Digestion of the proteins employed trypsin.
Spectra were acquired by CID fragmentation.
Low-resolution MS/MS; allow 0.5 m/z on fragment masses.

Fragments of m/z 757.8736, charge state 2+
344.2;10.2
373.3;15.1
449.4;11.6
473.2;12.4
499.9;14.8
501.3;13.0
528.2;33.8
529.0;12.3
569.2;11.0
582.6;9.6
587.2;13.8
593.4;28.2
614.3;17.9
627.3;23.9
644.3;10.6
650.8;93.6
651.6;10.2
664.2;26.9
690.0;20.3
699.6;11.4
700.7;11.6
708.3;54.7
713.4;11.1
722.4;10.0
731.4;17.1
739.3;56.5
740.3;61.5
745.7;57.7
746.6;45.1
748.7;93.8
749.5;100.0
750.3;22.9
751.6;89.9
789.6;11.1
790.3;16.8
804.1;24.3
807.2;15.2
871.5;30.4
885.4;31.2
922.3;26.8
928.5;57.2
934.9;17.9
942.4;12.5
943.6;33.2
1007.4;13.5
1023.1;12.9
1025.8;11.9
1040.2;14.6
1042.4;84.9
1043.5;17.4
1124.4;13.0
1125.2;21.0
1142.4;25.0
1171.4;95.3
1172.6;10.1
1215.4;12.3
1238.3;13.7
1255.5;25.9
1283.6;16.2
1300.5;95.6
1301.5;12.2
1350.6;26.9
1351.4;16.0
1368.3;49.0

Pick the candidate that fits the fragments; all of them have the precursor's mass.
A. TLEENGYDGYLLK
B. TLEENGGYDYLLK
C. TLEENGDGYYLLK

Candidate A: TLEENGYDGYLLK. Matching b and y ions: 18 for A, 15 for B and 15 for C.

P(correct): 0.99
Fragment annotation:
b3 344.2
y3 373.3
b4 473.2
b5-H2O 569.2
b5 587.2
y5 593.4
b6-NH3 627.3
b6 644.3
y11^2 650.8
y6 708.3
prec-H2O^2 748.7
b7-NH3 790.3
b7 807.2
y7 871.5
b8 922.3
y8 928.5
y9 1042.4
y9 iso1 1043.5
b10-H2O 1124.4
b10 1142.4
y10 1171.4
y10 iso1 1172.6
b11-NH3 1238.3
b11 1255.5
y11 1300.5
y11 iso1 1301.5
b12-H2O 1350.6